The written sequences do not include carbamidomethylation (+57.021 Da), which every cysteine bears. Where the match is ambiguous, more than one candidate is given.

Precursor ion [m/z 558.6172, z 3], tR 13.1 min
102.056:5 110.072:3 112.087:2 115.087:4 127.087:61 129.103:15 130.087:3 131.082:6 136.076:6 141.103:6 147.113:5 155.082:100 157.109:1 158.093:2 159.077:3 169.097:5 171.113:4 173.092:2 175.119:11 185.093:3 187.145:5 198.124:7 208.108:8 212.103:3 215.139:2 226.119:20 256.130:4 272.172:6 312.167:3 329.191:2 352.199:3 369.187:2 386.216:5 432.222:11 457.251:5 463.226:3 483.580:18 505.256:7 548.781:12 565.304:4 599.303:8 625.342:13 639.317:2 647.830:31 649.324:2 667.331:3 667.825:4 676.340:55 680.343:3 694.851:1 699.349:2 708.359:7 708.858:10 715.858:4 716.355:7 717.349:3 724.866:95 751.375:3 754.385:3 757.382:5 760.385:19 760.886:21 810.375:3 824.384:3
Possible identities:
- GPAPGPTGEREPAAGPGR | 99%
PTMs: none
Elemental formula: C70H112N24O24
Monoisotopic mass: 1672.8281 Da
Explained intensity: 82%
Bond coverage: 12 of 17
Organism: Homo sapiens
Annotation: 175.119 y1; 329.191 y3; 386.216 y4; 457.251 y5; 625.342 y7; 754.385 y8; 548.781 y11++; 599.303 y12++; 647.830 y13++; 676.340 y14++; 724.866 y15++; 483.580 y15+++; 760.385 y16++; 155.082 b2; 226.119 b3; 157.109 y1-H2O; 158.093 y1-NH3; 312.167 y3-NH3; 369.187 y4-NH3; 639.317 y13-NH3++; 667.331 y14-H2O++; 667.825 y14-NH3++; 715.858 y15-H2O++; 716.355 y15-NH3++; 751.375 y16-H2O++; 208.108 b3-H2O; 127.087 a2; 198.124 a3; 131.082 internal TG-CO; 141.103 internal PA-CO; 159.077 internal TG; 169.097 internal PA; 212.103 internal GPG; 256.130 internal GPT; 102.056 imm(E); 112.087 imm(R-NH3); 760.886 y16++ iso1

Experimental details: The origin of the sample is Homo sapiens. Conditions of this sample: run type: fraction series; material: post-mortem brain tissue; clinical group: dementia; fraction: ERLIC fraction 06. Precursor fragmentation: HCD.